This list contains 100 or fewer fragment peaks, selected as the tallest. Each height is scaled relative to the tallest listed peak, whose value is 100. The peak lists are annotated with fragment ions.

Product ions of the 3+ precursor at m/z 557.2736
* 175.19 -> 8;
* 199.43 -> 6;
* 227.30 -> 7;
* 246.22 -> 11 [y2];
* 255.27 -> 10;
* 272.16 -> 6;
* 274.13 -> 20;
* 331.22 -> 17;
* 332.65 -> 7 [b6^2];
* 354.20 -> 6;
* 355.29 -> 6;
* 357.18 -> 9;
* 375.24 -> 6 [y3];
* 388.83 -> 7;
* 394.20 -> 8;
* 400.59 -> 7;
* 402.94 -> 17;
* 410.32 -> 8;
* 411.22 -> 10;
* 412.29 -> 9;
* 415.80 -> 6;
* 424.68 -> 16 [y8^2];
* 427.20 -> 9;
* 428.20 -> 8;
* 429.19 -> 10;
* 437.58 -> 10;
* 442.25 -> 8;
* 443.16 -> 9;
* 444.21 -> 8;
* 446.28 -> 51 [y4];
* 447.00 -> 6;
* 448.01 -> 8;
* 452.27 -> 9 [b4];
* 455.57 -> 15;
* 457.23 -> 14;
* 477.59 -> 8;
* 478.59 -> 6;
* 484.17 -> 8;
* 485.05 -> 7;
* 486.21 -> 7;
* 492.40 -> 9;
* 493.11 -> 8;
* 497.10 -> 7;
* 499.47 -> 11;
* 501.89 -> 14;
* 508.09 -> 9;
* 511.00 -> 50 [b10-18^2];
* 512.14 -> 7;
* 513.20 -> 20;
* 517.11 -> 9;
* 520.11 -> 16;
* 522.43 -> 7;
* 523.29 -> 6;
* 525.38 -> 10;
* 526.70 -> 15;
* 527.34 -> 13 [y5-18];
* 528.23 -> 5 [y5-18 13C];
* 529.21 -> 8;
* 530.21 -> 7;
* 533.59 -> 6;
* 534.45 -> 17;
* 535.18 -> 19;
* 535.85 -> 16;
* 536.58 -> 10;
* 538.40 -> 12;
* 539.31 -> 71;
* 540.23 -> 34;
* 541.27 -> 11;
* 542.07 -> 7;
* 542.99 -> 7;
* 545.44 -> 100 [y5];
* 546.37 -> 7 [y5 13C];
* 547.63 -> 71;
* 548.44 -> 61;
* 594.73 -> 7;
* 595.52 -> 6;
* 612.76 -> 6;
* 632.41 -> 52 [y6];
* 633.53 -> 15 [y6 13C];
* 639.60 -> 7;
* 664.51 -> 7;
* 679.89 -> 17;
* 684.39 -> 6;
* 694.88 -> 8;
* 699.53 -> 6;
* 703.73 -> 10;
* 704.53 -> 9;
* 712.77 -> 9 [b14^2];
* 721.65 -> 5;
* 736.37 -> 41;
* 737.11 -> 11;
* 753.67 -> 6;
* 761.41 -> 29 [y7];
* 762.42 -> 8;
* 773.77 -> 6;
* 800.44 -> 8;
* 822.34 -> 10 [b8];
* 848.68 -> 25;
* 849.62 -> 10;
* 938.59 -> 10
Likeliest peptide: LSHNPDGTSESVAEVK, 99%
Formula: C69H112N20O28
Share of listed intensity explained: 27%
Backbone bonds with an ion: 9 of 15
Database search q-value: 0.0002
Protein's organism: Myxococcus xanthus
Precursor neutral mass: 1668.799 Da
Stretches of unproven order: L1-N4, P5-D6, G7-T8, V15-K16

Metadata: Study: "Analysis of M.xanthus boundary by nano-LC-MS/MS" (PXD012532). Material from Myxococcus xanthus DK 1622 was analysed. Conditions of this sample: strain: DK1622; material: colony cells from interaction zone; medium: CTT agar (1.5%); pairing: wild type with wild type (non-boundary); genotype: wild type. The proteins underwent trypsin digestion. MS2 spectra: CID, acquired on LTQ Orbitrap Velos. Fragments were measured at unit resolution, so match them within 0.5 m/z.